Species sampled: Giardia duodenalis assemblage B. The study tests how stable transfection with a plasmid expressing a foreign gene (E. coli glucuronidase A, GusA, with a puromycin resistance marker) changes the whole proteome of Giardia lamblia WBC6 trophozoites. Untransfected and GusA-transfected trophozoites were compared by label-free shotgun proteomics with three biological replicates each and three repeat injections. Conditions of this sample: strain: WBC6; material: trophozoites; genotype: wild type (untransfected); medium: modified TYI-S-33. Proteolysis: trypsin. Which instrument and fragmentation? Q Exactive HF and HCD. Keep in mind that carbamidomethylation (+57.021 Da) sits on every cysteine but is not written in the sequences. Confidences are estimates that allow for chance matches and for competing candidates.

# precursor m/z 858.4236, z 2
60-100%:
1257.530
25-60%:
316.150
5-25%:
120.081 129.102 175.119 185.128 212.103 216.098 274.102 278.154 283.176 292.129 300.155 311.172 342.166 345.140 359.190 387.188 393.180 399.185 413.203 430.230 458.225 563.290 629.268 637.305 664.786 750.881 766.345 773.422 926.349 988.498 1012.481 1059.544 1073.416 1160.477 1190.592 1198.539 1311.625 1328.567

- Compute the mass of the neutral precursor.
  1714.833 Da = 2 × (m/z − 1.00728).

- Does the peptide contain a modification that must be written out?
  Modifications to report: none.

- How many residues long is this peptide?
  Residue count: 17.

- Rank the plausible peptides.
  SQPGGVMASQPIAVDMK (99%)

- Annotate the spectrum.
  129.102 y1-18; 216.098 b2; 278.154 y2; 393.180 y3; 563.290 y5; 750.881 y15^2; 773.422 y7; 1059.544 y10; 1190.592 y11
Further peaks fit a co-eluting peptide: SFGIIGEPESNPAGANR, charge 2, m/z 858.42; its peaks: 175.119 y1; 292.129 b3; 1012.481 y10; 1198.539 y12; 1311.625 y13